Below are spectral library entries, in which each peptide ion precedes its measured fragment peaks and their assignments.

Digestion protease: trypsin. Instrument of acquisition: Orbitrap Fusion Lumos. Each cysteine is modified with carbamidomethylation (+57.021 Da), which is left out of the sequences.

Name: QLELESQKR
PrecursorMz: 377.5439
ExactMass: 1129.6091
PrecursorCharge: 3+
mzs: [101.07, 102.05, 107.97, 110.07, 112.09, 115.09, 120.08, 124.77, 129.07, 129.10, 130.09, 131.12, 136.08, 141.07, 141.10, 143.08, 147.11, 158.09, 159.08, 167.08, 169.10, 173.13, 175.12, 183.11, 186.12, 187.07, 193.60, 195.08, 197.13, 198.13, 201.12, 202.09, 208.10, 211.65, 212.10, 213.09, 215.14, 215.16, 216.13, 225.12, 226.12, 229.12, 230.11, 231.10, 231.15, 231.65, 232.07, 237.12, 240.10, 241.08, 241.15, 242.15, 243.13, 255.14, 258.11, 272.17, 274.15, 300.15, 302.15, 303.21, 315.18, 324.18, 326.17, 333.17, 340.15, 343.21, 354.17, 371.19, 373.22, 390.25, 411.19, 423.19, 440.22, 444.26, 457.25, 461.28, 461.35, 468.21, 469.20, 491.75, 515.29, 532.32, 567.30, 568.28, 585.31, 629.34, 630.32, 647.35, 657.34, 682.36, 760.43, 871.46, 889.48, 999.51]
intensities: [72, 54, 15, 51, 22, 90, 40, 20, 58, 165, 38, 265, 59, 30, 113, 27, 57, 66, 85, 36, 49, 21, 487, 29, 28, 50, 21, 56, 231, 46, 49, 41, 74, 25, 123, 51, 317, 39, 55, 168, 98, 115, 76, 30, 67, 22, 28, 137, 140, 68, 27, 121, 27, 77, 86, 71, 100, 39, 64, 66, 32, 116, 41, 104, 104, 65, 51, 66, 73, 515, 41, 55, 35, 29, 292, 605, 43, 48, 80, 55, 57, 991, 30, 128, 368, 54, 84, 1000, 35, 302, 376, 100, 49, 311]
assignment: ["a_1", "E immonium", null, null, "R-NH3 immonium", null, null, null, null, null, null, null, null, null, null, null, null, "y_1-NH3", null, null, null, null, "y_1", null, null, null, null, null, null, null, null, null, null, null, null, null, null, null, null, "b_2-NH3", null, null, null, null, null, null, null, null, null, null, null, "b_2", null, null, null, null, null, null, null, "y_2", "y_5-H2O^2+", "y_5^2+", null, null, null, null, "b_3-NH3", "b_3", null, null, null, null, null, null, null, null, null, null, null, null, null, null, null, null, null, "y_5-H2O", "y_5-NH3", "y_5", null, null, "y_6", "y_7-H2O", "y_7", null]
Confidence in the match: 85%
Lower-ranked matches: QLELEQSKR, 10%